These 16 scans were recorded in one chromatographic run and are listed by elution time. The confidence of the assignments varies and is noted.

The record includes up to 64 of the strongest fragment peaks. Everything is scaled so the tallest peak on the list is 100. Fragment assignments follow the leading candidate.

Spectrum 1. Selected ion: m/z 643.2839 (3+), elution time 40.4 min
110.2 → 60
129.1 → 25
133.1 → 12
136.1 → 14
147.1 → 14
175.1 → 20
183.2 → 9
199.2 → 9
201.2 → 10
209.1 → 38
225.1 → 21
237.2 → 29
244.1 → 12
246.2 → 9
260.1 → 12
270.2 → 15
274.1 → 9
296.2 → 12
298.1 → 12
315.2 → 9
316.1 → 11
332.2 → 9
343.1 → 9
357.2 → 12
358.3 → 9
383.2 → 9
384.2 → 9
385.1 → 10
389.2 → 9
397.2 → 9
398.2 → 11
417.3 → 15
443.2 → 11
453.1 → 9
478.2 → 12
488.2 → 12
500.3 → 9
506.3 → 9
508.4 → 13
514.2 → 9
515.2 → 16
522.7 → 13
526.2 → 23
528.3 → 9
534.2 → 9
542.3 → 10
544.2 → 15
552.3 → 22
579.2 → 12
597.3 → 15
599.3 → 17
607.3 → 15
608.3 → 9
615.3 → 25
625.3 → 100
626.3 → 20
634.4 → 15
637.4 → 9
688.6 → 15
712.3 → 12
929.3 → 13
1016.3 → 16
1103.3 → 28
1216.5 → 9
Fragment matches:
| m/z | ion |
|---|---|
| 175.1 | y1 +R |
| 417.3 | y3 +NQ |
| 514.2 | y4 +D(-18.01) |
| 929.3 | y7 +YDH |
| 1016.3 | y8 +S |
| 1216.5 | y10 +IS |
| 237.2 | b2 +HV |
| 453.1 | b4 +DT |
| 712.3 | b6 +VC(+57.02) |
| 209.1 | a2 |
| 552.3 | b5 or y9++ |
| 637.4 | precursor-H2O+++ |
| 110.2 | imm H |
| 136.1 | imm Y |
Likeliest peptide: HVDTVC(+57.02)ISSYDHD(-18.01)NQR
Reliability: medium, 65%
Competing matches: HVDTVC(+57.02)ISSYD(-18.01)HDNQR, very low, 25%
Same sequence; the site is what is uncertain.

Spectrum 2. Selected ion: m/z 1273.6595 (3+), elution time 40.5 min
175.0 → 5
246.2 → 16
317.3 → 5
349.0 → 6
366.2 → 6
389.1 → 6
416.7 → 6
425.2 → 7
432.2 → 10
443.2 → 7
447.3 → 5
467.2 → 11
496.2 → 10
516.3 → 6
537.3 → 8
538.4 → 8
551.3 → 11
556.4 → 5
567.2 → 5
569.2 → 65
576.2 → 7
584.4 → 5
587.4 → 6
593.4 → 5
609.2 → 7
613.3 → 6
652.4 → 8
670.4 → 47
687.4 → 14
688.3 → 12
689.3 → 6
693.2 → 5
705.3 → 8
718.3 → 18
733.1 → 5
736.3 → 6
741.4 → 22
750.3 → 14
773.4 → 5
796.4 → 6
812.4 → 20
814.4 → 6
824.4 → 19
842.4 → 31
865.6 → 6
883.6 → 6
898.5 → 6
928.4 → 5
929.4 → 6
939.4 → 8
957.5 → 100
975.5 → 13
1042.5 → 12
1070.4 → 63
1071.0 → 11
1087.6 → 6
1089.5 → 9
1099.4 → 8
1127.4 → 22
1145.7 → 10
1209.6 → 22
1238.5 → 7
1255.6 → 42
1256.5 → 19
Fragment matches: -
Likeliest peptide: not identified

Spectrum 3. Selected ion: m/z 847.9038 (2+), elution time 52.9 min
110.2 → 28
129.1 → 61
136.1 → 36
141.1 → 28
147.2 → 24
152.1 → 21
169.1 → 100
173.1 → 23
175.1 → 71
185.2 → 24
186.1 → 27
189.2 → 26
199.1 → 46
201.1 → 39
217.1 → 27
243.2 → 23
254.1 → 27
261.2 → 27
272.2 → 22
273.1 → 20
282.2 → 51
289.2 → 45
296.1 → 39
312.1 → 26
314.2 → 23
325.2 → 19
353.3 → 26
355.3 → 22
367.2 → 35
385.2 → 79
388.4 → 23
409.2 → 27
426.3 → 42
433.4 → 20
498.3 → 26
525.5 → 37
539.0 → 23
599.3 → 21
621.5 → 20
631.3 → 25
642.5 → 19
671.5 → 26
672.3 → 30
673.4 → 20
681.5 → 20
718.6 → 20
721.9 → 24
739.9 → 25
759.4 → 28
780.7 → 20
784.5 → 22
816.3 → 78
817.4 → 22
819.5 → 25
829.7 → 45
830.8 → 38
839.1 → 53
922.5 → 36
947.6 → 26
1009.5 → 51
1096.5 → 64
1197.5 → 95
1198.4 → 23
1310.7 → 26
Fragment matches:
| m/z | ion |
|---|---|
| 175.1 | y1 +R |
| 289.2 | y3 +GG |
| 388.4 | y4 +V |
| 631.3 | y6 +NE |
| 759.4 | y7 +Q |
| 922.5 | y8 +Y |
| 1009.5 | y9 +S |
| 1096.5 | y10 +S |
| 1197.5 | y11 +T |
| 1310.7 | y12 +L |
| 739.9 | y14++ +PA |
| 217.1 | b2 +(+42.01)-SS |
| 314.2 | b3 +P |
| 385.2 | b4 +A |
| 498.3 | b5 +L |
| 599.3 | b6 +T |
| 272.2 | y3-NH3 |
| 199.1 | b2-H2O |
| 296.1 | b3-H2O |
| 367.2 | b4-H2O |
| 189.2 | a2 |
| 839.1 | precursor-H2O++ |
| 136.1 | imm Y |
| 1198.4 | y11 M+1 |
Likeliest peptide: (+42.01)-SSPALTSSYQNEVGGR
Reliability: fairly high, 90%
Error: +1.4 ppm | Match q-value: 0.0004

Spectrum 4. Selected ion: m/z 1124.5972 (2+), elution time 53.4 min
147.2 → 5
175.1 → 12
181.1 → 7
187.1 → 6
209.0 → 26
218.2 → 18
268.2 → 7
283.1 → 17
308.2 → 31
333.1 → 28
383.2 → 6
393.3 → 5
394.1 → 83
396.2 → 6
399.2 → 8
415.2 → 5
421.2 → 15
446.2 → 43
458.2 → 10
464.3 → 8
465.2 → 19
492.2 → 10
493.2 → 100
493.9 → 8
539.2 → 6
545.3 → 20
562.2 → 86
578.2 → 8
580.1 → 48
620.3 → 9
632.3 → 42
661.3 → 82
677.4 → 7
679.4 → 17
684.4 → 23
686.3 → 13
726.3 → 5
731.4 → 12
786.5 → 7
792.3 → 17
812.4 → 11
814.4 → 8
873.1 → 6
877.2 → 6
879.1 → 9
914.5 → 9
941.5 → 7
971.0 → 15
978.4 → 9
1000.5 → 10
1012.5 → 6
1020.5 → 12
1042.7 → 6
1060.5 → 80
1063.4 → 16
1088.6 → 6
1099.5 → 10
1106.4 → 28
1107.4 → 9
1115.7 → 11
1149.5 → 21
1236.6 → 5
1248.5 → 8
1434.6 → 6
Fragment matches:
| m/z | ion |
|---|---|
| 175.1 | y1 +R |
| 458.2 | y4 +AVL |
| 684.4 | y6 +PE |
| 812.4 | y7 +K |
| 941.5 | y8 +E |
| 1012.5 | y9 +A |
| 1149.5 | y10 +H |
| 1434.6 | y12 +WV |
| 879.1 | y16++ |
| 914.5 | y17++ +A |
| 971.0 | y18++ +I |
| 1020.5 | y19++ +V |
| 209.0 | b2 +AH |
| 308.2 | b3 +V |
| 421.2 | b4 +I |
| 492.2 | b5 +A |
| 620.3 | b7 +GA |
| 677.4 | b8 +G |
| 814.4 | b9 +H |
| 1000.5 | b10 +W |
| 1099.5 | b11 +V |
| 1236.6 | b12 +H |
| 181.1 | a2 |
| 393.3 | a4 |
| 464.3 | a5 |
| 1115.7 | precursor-H2O++ |
Likeliest peptide: AHVIAGAGHWVHAEKPEAVLR
Reliability: fairly high, 90%
Error: -10.1 ppm | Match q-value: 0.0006

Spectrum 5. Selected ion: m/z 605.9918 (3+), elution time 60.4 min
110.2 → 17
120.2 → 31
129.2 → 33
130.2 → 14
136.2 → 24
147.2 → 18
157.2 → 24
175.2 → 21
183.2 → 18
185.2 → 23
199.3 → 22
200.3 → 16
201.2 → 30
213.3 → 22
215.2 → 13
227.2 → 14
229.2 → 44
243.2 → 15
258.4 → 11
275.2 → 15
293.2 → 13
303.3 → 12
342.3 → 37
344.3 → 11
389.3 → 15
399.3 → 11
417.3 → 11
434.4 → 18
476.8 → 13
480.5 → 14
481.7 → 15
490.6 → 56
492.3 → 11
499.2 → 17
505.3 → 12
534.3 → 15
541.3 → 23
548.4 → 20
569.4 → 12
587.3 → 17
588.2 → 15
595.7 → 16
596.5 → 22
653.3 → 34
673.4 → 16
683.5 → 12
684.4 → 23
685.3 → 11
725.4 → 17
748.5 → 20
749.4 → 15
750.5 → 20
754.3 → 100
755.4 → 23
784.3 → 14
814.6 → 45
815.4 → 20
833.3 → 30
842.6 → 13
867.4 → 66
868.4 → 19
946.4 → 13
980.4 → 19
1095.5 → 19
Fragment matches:
| m/z | ion |
|---|---|
| 147.2 | y1 +K |
| 492.3 | y4 +M(+15.99)TP |
| 867.4 | y16++ |
| 499.2 | b5 |
| 129.2 | y1-H2O |
| 227.2 | y2-NH3 |
| 596.5 | b12-H2O++ |
Likeliest peptide: (+26.02)-GRSTAKAGIVELDM(+15.99)TPK
Reliability: very low, 35%

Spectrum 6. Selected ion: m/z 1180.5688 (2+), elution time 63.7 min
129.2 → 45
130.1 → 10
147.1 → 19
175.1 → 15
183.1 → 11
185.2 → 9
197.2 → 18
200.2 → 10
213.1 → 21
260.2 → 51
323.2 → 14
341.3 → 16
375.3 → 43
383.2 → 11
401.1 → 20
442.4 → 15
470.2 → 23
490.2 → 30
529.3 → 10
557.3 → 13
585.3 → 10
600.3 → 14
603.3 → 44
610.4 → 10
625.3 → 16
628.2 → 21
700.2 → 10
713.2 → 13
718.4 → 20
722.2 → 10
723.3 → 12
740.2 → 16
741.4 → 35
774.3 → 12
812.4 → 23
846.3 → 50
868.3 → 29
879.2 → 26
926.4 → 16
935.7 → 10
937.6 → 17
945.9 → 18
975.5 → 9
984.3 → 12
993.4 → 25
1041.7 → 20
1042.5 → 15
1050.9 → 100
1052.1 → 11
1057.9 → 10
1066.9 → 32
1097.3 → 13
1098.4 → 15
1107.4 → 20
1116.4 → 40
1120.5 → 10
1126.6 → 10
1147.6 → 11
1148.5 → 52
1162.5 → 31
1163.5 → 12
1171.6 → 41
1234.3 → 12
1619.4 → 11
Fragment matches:
| m/z | ion |
|---|---|
| 147.1 | y1 +K |
| 260.2 | y2 +L |
| 375.3 | y3 +D |
| 490.2 | y4 +D |
| 603.3 | y5 +I |
| 718.4 | y6 +D |
| 846.3 | y8 +GA |
| 1097.3 | y10 +ND(+21.98) |
| 945.9 | y18++ |
| 1066.9 | y20++ +LE |
| 1116.4 | y21++ +V |
| 470.2 | b4 |
| 557.3 | b5 +S |
| 628.2 | b6 +A |
| 741.4 | b7 +I |
| 812.4 | b8 +A |
| 926.4 | b9 +N |
| 1126.6 | b11 +AE |
| 993.4 | b19++ |
| 1050.9 | b20++ +D |
| 129.2 | y1-H2O |
| 585.3 | y5-H2O |
| 700.2 | y6-H2O |
| 323.2 | b3-H2O |
| 610.4 | b6-H2O |
| 200.2 | a2 |
| 529.3 | a5 |
| 600.3 | a6 |
| 1107.4 | b21++ or y21-H2O++ |
| 1171.6 | precursor-H2O++ |
Likeliest peptide: KVLESAIANAEHNDGADIDDLK with a sodium ion in place of a proton (+21.982 Da); the site is not settled
Reliability: fairly high, 90%

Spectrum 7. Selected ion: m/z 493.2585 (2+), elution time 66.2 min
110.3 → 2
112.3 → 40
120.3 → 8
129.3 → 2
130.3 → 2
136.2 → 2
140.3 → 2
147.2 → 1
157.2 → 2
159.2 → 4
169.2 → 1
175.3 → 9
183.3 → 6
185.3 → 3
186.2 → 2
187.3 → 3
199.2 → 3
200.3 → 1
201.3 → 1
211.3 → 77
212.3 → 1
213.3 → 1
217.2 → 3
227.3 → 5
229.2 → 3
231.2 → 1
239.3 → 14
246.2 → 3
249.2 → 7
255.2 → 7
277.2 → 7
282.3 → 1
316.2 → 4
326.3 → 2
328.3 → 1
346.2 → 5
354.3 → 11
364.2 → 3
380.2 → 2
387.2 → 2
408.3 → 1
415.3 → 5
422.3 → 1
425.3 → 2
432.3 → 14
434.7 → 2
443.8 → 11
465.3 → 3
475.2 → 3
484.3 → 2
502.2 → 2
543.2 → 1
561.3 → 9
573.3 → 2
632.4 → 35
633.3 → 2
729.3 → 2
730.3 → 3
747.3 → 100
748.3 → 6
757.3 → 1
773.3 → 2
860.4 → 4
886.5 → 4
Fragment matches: -
Likeliest peptide: not identified

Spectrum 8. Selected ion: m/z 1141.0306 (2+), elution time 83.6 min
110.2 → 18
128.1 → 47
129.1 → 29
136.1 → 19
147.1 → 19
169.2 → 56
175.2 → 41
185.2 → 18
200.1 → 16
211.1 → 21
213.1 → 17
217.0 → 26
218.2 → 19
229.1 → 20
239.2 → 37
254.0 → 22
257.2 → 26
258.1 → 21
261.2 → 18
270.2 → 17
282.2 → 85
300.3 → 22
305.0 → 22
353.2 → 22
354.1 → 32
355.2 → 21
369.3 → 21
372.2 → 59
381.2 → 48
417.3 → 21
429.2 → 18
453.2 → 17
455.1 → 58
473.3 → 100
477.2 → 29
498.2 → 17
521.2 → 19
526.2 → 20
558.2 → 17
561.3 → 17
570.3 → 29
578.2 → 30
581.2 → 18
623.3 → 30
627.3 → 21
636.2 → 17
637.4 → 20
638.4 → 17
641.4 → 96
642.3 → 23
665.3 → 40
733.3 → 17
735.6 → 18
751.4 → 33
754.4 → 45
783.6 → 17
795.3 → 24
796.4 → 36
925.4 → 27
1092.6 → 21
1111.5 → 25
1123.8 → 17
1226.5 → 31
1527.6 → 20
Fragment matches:
| m/z | ion |
|---|---|
| 147.1 | y1 +K |
| 218.2 | y2 +A |
| 477.2 | y4 +QM |
| 578.2 | y5 +T |
| 665.3 | y6 +S |
| 796.4 | y7 +M |
| 925.4 | y8 +E |
| 1111.5 | y10 +AD |
| 1226.5 | y11 +D |
| 1527.6 | y14 +VTT |
| 257.2 | b2 +(+42.01)-LT |
| 372.2 | b3 +D |
| 473.3 | b4 +T |
| 570.3 | b5 +P |
| 641.4 | b6 +A |
| 754.4 | b7 +I |
| 200.1 | y2-H2O |
| 561.3 | y5-NH3 |
| 239.2 | b2-H2O |
| 455.1 | b4-H2O |
| 623.3 | b6-H2O |
| 128.1 | a1 |
| 229.1 | a2 |
| 642.3 | b6 M+1 |
Likeliest peptide: (+42.01)-LTDTPAIVTTDADEMSTQMAK
Reliability: fairly high, 90%
Error: -1.5 ppm | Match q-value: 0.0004

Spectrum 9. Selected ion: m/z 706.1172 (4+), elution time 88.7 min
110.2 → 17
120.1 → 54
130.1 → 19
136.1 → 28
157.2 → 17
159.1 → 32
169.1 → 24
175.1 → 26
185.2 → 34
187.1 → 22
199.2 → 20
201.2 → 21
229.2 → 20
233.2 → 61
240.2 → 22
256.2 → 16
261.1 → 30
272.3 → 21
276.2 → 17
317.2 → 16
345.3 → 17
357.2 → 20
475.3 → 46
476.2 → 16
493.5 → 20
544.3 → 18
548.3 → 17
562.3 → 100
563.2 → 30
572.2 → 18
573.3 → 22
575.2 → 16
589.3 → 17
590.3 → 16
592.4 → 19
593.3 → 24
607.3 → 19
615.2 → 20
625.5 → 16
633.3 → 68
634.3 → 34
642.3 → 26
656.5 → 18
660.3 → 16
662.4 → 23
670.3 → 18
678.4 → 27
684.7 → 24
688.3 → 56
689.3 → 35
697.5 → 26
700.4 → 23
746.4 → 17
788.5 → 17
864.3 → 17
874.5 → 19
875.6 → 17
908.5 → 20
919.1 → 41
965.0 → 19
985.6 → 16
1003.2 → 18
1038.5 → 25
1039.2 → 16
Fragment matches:
| m/z | ion |
|---|---|
| 175.1 | y1 +R |
| 317.2 | y3 +AA |
| 159.1 | y3++ |
| 475.3 | y5 +GT |
| 562.3 | y6 +S |
| 633.3 | y7 +A |
| 746.4 | y8 +L |
| 985.6 | y11 +PAA |
| 493.5 | y11++ |
| 965.0 | y19++ |
| 261.1 | b2 +LF |
| 233.2 | a2 |
| 1038.5 | b19++ or y20++ |
| 110.2 | imm H |
| 120.1 | imm F |
| 476.2 | y5 M+1 |
| 563.2 | y6 M+1 |
| 634.3 | y7 M+1 |
Likeliest peptide: LFSDEGPFTNNIHHILPAALASGTAAR at M+1
Reliability: medium, 75%
Competing matches: LFSDEGPFTN(+0.98)NIHHILPAALASGTAAR, very low, 10%; LFSDEGPFTNN(+0.98)IHHILPAALASGTAAR, very low, 5%
Either deamidation, or the instrument picked a heavier isotope.

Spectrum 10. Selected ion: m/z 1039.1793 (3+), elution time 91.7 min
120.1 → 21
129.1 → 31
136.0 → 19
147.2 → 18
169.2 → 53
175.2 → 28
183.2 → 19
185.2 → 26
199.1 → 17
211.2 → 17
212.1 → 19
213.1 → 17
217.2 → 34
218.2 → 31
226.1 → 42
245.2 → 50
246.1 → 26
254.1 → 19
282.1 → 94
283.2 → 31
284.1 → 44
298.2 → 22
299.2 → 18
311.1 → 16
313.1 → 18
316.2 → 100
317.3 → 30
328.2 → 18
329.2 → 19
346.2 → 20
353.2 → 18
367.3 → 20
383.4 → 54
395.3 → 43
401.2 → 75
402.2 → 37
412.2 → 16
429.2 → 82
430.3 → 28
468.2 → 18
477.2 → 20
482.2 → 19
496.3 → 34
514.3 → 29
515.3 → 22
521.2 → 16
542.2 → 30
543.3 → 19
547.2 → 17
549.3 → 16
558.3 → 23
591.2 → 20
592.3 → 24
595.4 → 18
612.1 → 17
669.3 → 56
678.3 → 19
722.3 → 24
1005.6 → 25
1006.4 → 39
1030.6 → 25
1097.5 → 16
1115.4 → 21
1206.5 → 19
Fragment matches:
| m/z | ion |
|---|---|
| 147.2 | y1 +K |
| 218.2 | y2 +A |
| 346.2 | y3 +Q |
| 477.2 | y4 +M |
| 591.2 | y5 +N |
| 722.3 | y6 +M |
| 1005.6 | y17++ |
| 1206.5 | y22++ |
| 245.2 | b2 +FP |
| 316.2 | b3 +A |
| 429.2 | b4 +I |
| 542.2 | b5 +I |
| 129.1 | y1-H2O |
| 328.2 | y3-H2O |
| 329.2 | y3-NH3 |
| 298.2 | b3-H2O |
| 217.2 | a2 |
| 120.1 | imm F |
| 136.0 | imm Y |
| 430.3 | b4 M+1 |
Likeliest peptide: FPAIIYGGSEAPIAIELDH(+57.02)DQVMNMQAK
Reliability: very low, 25%

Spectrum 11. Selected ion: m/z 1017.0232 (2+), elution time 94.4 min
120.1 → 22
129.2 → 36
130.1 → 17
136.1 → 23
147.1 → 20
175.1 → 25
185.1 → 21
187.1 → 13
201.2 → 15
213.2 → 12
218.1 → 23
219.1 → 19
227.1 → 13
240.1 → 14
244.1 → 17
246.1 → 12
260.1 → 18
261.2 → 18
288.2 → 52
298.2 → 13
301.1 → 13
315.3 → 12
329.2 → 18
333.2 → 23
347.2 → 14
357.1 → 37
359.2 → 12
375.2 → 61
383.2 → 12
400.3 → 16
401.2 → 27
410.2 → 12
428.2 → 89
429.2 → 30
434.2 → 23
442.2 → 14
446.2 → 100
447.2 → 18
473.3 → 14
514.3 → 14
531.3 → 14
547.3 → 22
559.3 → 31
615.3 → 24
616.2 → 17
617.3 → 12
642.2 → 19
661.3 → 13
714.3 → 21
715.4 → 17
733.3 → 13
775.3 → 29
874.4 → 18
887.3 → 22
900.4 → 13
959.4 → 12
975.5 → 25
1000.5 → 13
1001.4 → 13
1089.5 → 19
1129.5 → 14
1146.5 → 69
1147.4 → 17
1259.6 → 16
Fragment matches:
| m/z | ion |
|---|---|
| 175.1 | y1 +R |
| 246.1 | y2 +A |
| 333.2 | y3 +S |
| 434.2 | y4 +T |
| 547.3 | y5 +L |
| 661.3 | y6 +N |
| 775.3 | y7 +N |
| 874.4 | y8 +V |
| 975.5 | y9 +T |
| 1089.5 | y10 +N |
| 1146.5 | y11 +G |
| 1259.6 | y12 +L |
| 288.2 | b2 +(+26.02)-FN |
| 375.2 | b3 +S |
| 446.2 | b4 +A |
| 559.3 | b5 +I |
| 887.3 | b8 +TNL |
| 1129.5 | y11-NH3 |
| 357.1 | b3-H2O |
| 428.2 | b4-H2O |
| 642.2 | b6-H2O |
| 260.1 | a2 |
| 347.2 | a3 |
| 531.3 | a5 |
| 120.1 | imm F |
| 429.2 | b4-H2O M+1 |
| 447.2 | b4 M+1 |
| 1147.4 | y11 M+1 |
Likeliest peptide: (+26.02)-FNSAITNLGNTVNNLTSAR
Reliability: fairly high, 90%
Error: -0.9 ppm | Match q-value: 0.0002

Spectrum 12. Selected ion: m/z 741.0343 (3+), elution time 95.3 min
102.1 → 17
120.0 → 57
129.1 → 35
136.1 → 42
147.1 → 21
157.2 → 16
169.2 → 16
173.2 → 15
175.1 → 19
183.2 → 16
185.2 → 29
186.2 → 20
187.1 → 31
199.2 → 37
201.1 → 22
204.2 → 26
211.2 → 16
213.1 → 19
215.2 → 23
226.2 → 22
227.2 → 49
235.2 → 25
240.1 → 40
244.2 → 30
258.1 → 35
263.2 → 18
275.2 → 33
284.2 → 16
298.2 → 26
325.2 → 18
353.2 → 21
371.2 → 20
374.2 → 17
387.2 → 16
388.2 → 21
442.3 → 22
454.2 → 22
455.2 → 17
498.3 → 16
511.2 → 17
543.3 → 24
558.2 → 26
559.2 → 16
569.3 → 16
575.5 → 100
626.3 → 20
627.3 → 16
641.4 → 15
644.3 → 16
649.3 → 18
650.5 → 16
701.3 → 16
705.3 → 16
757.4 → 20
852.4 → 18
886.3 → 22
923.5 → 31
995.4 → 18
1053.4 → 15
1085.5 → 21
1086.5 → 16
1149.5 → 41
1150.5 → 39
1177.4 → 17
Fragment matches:
| m/z | ion |
|---|---|
| 147.1 | y1 +K |
| 204.2 | y2 +G |
| 275.2 | y3 +A |
| 388.2 | y4 +L |
| 558.2 | y6 +GL |
| 705.3 | y7 +M(+15.99) |
| 852.4 | y8 +F |
| 923.5 | y9 +A |
| 1149.5 | y11 +PE |
| 575.5 | y11++ |
| 258.1 | b2 +EQ |
| 644.3 | b6 |
| 757.4 | b7 +L |
| 886.3 | b8 +E |
| 649.3 | b12++ |
| 129.1 | y1-H2O |
| 187.1 | y2-NH3 |
| 240.1 | b2-H2O |
| 454.2 | b4-H2O |
| 569.3 | b5-H2O |
| 626.3 | b6-H2O |
| 1053.4 | b10-H2O |
| 353.2 | b3-H2O or y7++ |
| 371.2 | b3 or y4-NH3 |
| 120.0 | imm F |
Likeliest peptide: EQITDGLENAPEAFM(+15.99)GLLAGK at M+1
Reliability: high, 99%
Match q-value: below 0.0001

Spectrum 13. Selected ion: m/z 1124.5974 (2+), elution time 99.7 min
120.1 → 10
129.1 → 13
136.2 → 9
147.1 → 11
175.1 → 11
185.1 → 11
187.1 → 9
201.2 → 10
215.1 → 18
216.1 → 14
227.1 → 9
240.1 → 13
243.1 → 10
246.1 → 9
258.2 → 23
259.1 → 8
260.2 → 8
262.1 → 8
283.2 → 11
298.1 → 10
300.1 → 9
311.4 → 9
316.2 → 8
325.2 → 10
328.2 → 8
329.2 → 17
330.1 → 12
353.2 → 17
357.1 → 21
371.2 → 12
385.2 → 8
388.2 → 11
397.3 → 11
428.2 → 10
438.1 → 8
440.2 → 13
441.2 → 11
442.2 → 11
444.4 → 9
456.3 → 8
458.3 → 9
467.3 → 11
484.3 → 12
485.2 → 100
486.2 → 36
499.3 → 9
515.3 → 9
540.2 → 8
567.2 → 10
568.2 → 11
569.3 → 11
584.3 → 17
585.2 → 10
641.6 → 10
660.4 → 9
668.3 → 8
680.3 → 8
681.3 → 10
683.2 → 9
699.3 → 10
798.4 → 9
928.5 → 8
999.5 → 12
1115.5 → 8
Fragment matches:
| m/z | ion |
|---|---|
| 147.1 | y1 +K |
| 260.2 | y2 +I |
| 388.2 | y3 +Q |
| 485.2 | y4 +P |
| 201.2 | b2 +EA |
| 357.1 | b3 +R |
| 456.3 | b4 +V |
| 569.3 | b5 +L |
| 129.1 | y1-H2O |
| 243.1 | y2-NH3 |
| 371.2 | y3-NH3 |
| 467.3 | y4-H2O |
| 329.2 | a3 |
| 428.2 | a4 |
| 120.1 | imm F |
| 486.2 | y4 M+1 |
Likeliest peptide: EARVLSNRFTM(+15.99)LADAAPQIK at M+1
Reliability: medium, 80%

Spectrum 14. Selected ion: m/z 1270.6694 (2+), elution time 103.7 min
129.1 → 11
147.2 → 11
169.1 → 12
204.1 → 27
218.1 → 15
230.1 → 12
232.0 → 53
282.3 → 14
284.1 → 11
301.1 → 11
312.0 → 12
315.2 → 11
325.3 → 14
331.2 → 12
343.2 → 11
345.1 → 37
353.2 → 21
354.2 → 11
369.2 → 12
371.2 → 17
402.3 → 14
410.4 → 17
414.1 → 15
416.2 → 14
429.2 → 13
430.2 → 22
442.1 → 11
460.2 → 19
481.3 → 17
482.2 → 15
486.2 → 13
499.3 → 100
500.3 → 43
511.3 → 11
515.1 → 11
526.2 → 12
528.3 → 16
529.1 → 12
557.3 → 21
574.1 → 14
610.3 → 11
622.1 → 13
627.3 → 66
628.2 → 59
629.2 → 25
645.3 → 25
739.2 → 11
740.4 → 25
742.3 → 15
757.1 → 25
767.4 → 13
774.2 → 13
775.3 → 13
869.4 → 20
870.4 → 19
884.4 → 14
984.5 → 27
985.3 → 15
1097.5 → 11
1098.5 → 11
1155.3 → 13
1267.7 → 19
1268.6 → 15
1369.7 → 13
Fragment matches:
| m/z | ion |
|---|---|
| 218.1 | y2 +AK |
| 331.2 | y3 +I |
| 402.3 | y4 +A |
| 499.3 | y5 +P |
| 627.3 | y6 +K |
| 740.4 | y7 +I |
| 984.5 | y9 +DE |
| 1097.5 | y10 +L |
| 1267.7 | y12 +GL |
| 1098.5 | y21++ |
| 232.0 | b2 +C(+57.02)A |
| 345.1 | b3 +I |
| 460.2 | b4 +D |
| 574.1 | b5 +N |
| 645.3 | b6 +A |
| 774.2 | b7 +E |
| 129.1 | y1-H2O |
| 481.3 | y5-H2O |
| 610.3 | y6-NH3 |
| 442.1 | b4-H2O |
| 204.1 | a2 |
| 869.4 | y8 or b8-H2O |
| 1155.3 | y22++ or b11-NH3 |
| 500.3 | y5 M+1 |
| 985.3 | y9 M+1 |
| 1268.6 | y12 M+1 |
Likeliest peptide: C(+57.02)AIDNAELGN(+0.98)LTGLLDEIKPAIAK
Reliability: low, 45%

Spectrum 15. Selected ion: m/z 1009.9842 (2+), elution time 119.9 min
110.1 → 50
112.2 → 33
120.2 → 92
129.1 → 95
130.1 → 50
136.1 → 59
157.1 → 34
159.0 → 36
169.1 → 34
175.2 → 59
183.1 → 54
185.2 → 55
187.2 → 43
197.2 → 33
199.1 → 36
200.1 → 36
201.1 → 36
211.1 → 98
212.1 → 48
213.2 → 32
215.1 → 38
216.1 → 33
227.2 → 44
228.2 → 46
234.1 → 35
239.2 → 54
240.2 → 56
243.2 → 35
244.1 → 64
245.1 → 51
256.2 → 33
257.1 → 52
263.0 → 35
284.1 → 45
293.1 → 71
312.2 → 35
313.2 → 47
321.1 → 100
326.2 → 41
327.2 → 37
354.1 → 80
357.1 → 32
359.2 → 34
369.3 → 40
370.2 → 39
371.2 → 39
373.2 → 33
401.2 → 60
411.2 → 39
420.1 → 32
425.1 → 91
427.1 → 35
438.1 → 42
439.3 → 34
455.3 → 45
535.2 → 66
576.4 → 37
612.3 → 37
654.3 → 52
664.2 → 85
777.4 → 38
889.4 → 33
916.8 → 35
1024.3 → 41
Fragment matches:
| m/z | ion |
|---|---|
| 244.1 | y2 +PK |
| 576.4 | y5 +ANF |
| 1024.3 | y9 |
| 321.1 | b2 +(+26.02)-MY |
| 420.1 | b3 +V |
| 535.2 | b4 +D |
| 664.2 | b5 +E |
| 777.4 | b6 +I |
| 129.1 | y1-H2O |
| 373.2 | y3-H2O |
| 293.1 | a2 |
| 120.2 | imm F |
| 136.1 | imm Y |
Likeliest peptide: (+26.02)-MYVDEIFAGLDYANFPK
Reliability: fairly high, 90%
Error: +2.1 ppm | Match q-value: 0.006

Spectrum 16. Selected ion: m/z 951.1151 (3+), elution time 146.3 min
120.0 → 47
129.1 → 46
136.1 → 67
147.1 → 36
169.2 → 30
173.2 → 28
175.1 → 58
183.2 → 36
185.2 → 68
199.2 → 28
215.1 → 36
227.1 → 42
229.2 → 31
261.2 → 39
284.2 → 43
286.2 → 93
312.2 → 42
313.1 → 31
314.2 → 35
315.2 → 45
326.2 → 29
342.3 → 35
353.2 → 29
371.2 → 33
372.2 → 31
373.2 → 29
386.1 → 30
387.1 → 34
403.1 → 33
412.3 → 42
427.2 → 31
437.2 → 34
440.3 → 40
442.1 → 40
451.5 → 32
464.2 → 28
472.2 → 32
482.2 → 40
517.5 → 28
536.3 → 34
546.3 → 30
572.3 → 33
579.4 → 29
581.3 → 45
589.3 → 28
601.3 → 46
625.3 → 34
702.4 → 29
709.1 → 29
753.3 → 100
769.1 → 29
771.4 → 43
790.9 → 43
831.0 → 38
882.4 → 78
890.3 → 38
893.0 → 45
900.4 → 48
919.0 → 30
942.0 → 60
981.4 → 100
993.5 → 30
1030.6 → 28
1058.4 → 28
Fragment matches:
| m/z | ion |
|---|---|
| 175.1 | y1 +R |
| 437.2 | y3 +FD |
| 753.3 | y6 +GMQ |
| 882.4 | y7 +E |
| 981.4 | y8 +V |
| 286.2 | b3 +EGV |
| 900.4 | b9 |
| 1058.4 | b11 +TG |
| 581.3 | b6-H2O |
| 1030.6 | a11 |
| 120.0 | imm F |
Likeliest peptide: EGVITVEDGTGLQDELDVVEGMQFDR
Reliability: fairly high, 90%
Error: +0.2 ppm

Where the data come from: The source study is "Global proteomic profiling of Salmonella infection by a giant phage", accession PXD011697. Sample organism: Salmonella phage SPN3US. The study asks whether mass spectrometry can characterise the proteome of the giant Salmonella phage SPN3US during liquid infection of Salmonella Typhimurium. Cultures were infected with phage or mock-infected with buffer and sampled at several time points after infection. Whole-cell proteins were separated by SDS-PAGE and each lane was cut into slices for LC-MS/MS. Protease for the digest: trypsin. MS/MS acquired on Orbitrap Fusion Lumos. MS2 resolution: low (0.5 m/z tolerance).